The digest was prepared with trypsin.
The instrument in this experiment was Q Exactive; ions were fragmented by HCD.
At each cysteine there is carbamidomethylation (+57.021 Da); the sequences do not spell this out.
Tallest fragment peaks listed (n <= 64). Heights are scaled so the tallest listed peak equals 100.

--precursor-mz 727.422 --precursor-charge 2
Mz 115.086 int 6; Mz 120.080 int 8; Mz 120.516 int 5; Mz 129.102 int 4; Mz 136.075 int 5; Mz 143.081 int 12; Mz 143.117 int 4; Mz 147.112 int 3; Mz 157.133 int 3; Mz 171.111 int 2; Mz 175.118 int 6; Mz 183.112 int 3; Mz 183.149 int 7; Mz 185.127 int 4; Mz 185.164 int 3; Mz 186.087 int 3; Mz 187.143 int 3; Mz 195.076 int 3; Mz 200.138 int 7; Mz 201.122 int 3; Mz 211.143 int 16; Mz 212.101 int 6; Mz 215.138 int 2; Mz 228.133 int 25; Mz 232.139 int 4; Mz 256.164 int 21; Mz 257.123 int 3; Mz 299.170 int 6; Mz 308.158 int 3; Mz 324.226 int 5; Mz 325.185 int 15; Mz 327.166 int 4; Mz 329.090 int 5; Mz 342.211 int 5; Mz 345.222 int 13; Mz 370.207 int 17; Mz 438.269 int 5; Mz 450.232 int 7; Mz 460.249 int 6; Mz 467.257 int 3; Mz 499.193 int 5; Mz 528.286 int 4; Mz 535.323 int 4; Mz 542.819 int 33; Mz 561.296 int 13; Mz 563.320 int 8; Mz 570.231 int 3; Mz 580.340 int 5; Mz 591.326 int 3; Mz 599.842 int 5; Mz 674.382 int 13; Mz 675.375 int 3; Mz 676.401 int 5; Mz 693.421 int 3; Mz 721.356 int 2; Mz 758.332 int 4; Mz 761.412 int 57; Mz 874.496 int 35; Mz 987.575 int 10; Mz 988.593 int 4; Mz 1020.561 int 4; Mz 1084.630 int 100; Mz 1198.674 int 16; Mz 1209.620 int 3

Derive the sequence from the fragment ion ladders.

For the precursor at m/z 727.422 in charge state 2+, the neutral mass is 1452.829 Da.

y series, read from the C-terminus, beginning at water plus a proton (19.018):
y1 175.118: +156.100 = R
y2 232.139: +57.021 = G
y3 345.222: +113.083 = L/I
y4 460.249: +115.027 = D
y5 561.296: +101.047 = T
y6 674.382: +113.086 = L/I
y7 761.412: +87.030 = S
y8 874.496: +113.084 = L/I
y9 987.575: +113.079 = L/I
y10 1084.630: +97.055 = P
y11 1198.674: +114.044 = N
Last y ion to MH+: 255.16 = perhaps R + V (order unknown)

b series read N-terminus first; origin at a proton (1.007):
b2 143.081: +142.074 = a mass that would fit A + A
b3 256.164: +113.083 = L/I
b4 370.207: +114.043 = N
b5 467.257: +97.050 = P
b6 580.340: +113.083 = L/I
b7 693.421: +113.081 = L/I

So far the sequence reads [142.074]LNPLLSLTDLGR, with masses in place of the unread parts. Read L as L or I.

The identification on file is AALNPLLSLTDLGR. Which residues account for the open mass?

142.074 = AA (calculated 142.074)
The whole peptide comes to 1452.830 Da, against 1452.829 measured.

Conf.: 99%
Fragment annotation: 115.086: a2 | 143.081: b2 | 143.117: int(LG-CO) | 157.133: int(AL-CO) | 171.111: int(LG) | 175.118: y1 | 183.112: int(LS-H2O) | 183.149: int(PL-CO) | 185.127: int(AL) | 187.143: int(LT-CO) | 200.138: int(LN-CO) | 201.122: int(LS) | 211.143: int(PL) | 212.101: int(NP) | 215.138: int(LT) | 228.133: int(LN) | 232.139: y2 | 256.164: b3 | 299.170: int(ALN) | 324.226: int(PLL) | 325.185: int(LNP) | 342.211: a4 | 345.222: y3 | 370.207: b4 | 438.269: int(LNPL) | 450.232: b5-NH3 | 460.249: y4 | 467.257: b5 | 542.819: y10++ | 561.296: y5 | 563.320: b6-NH3 | 580.340: b6 | 591.326: y11-NH3++ | 599.842: y11++ | 674.382: y6 | 676.401: b7-NH3 | 693.421: b7 | 761.412: y7 | 874.496: y8 | 987.575: y9 | 1084.630: y10 | 1198.674: y11